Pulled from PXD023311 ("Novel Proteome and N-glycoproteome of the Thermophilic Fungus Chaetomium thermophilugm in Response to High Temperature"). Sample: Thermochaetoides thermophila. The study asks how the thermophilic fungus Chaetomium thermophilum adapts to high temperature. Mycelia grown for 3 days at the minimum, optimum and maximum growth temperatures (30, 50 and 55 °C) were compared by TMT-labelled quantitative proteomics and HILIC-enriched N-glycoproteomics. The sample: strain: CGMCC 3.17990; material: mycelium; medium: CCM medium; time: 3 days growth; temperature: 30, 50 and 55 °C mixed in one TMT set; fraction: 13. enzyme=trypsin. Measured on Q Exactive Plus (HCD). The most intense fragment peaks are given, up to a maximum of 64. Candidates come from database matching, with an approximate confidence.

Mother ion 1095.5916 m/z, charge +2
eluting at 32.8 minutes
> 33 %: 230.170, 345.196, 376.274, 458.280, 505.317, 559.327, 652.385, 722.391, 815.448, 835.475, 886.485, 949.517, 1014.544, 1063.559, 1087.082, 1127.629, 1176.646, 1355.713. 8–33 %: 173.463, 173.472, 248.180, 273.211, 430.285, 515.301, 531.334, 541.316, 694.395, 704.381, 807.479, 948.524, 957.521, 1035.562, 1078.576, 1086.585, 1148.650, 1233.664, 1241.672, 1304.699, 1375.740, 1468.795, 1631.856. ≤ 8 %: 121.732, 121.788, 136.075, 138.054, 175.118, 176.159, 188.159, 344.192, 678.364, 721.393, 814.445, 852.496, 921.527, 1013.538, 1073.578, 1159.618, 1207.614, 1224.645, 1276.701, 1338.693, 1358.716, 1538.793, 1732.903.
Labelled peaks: Y immonium = 136.075; tag ion = 230.170; b1 = 345.196; y1 = 376.274; a2 = 430.285; b2 = 458.280; y2 = 505.317; a3 = 531.334; b3-18 = 541.316; b3 = 559.327; y3 = 652.385; y10(2+) = 678.364; a4 = 694.395; b4-18 = 704.381; b4 = 722.391; a5 = 807.479; y4 = 815.448; b5 = 835.475; y5 = 886.485; a6 = 921.527; b6 = 949.517; y6 = 957.521; y7 = 1014.544; a7 = 1035.562; b7 = 1063.559; parent-18(2+) = 1086.585; parent-17(2+) = 1087.082; y8 = 1127.629; a8 = 1148.650; b8-17 = 1159.618; b8 = 1176.646; y9-17 = 1224.645; b9 = 1233.664; y9 = 1241.672; a10 = 1276.701; b10 = 1304.699; y10-17 = 1338.693; y10 = 1355.713; b11-17 = 1358.716; b11 = 1375.740; y11 = 1468.795; b12 = 1538.793; y12 = 1631.856; y13 = 1732.903
Peptide call: [+229.1629]-DITYLNNLGAAYFEK[+229.1629] (firm)
Chemical formula: C96[13C]8H158N20[15N]2O29 | Monoisotopic mass: 2189.1774 Da | Mass error: -4.0 ppm | Bond coverage: 14 of 14 | From protein: Putative heat shock protein (CTHT_0055270, G0SBY8) | Residues: 289-303 | Neutral mass: 2189.169 Da | Residues the ladder does not order: none